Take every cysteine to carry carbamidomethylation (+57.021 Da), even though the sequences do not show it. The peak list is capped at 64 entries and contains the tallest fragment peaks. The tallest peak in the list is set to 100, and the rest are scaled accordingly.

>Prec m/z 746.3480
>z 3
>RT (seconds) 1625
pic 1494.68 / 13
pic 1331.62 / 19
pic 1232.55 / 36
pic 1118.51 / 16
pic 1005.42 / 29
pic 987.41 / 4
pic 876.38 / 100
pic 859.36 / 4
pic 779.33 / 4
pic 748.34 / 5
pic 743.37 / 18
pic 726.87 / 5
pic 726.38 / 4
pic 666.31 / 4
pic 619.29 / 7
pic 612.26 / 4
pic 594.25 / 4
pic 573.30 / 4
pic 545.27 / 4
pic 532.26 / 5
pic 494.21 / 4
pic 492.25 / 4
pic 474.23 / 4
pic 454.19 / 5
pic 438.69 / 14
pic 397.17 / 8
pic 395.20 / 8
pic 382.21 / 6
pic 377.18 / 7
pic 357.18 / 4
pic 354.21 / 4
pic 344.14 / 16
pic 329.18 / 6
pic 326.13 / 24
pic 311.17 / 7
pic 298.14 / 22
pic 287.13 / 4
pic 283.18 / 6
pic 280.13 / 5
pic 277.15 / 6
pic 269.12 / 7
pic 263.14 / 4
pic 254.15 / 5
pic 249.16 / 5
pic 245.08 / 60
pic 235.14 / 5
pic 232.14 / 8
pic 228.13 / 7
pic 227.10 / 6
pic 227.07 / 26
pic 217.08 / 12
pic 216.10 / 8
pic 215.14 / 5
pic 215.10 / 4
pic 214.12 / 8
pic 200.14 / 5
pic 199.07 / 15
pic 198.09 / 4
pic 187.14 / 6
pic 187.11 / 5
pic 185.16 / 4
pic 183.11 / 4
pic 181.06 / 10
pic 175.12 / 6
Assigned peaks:
ion	m/z
y1	175.12
internal DV-CO	187.11
internal TL-CO	187.14
internal GGT-H2O	198.09
internal NL-CO	200.14
internal VN	214.12
internal DV	215.10
internal TL	215.14
internal GGT	216.10
a2	217.08
b2-H2O	227.07
internal EP	227.10
internal NL	228.13
y2	232.14
internal YV-CO	235.14
b2	245.08
internal LY-CO	249.16
internal YV	263.14
internal LY	277.15
internal AGGT	287.13
b3-H2O	326.13
internal GGTL	329.18
b3	344.14
internal NLE	357.18
internal YVN	377.18
y3	395.20
b4-H2O	397.17
y7(2+)	438.69
b5-H2O	454.19
y8-H2O(2+)	494.21
y4	532.26
b7-H2O	612.26
y5	619.29
y11(2+)	666.31
y6	779.33
y7-NH3	859.36
y7	876.38
y8-H2O	987.41
y8	1005.42
y9	1118.51
y10	1232.55
y11	1331.62
y12	1494.68
Proposed peptide: EDVAGGTLYVNLEPCSHYGR - confident, 99%
Formula: C96H145N27O33S | Calculated monoisotopic mass: 2236.0219 Da | Share of listed intensity explained: 79% | Source protein: Riboflavin biosynthesis protein RibD (Cthe_0104, A3DBL6) | Position in protein: 62-81 | Precursor neutral mass: 2236.022 Da | Order not shown by the fragments: E1-D2, A4-L8

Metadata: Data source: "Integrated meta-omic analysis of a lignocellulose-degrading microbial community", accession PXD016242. Experimental condition: organism: SEM1b microbial consortium (Ruminiclostridium thermocellum, Coprothermobacter proteolyticus, Methanothermobacter thermautotrophicus and others); material: cells from culture; medium: spruce cellulose medium; time: 13 h. The proteins underwent trypsin digestion. Run on Q Exactive, fragmented with HCD.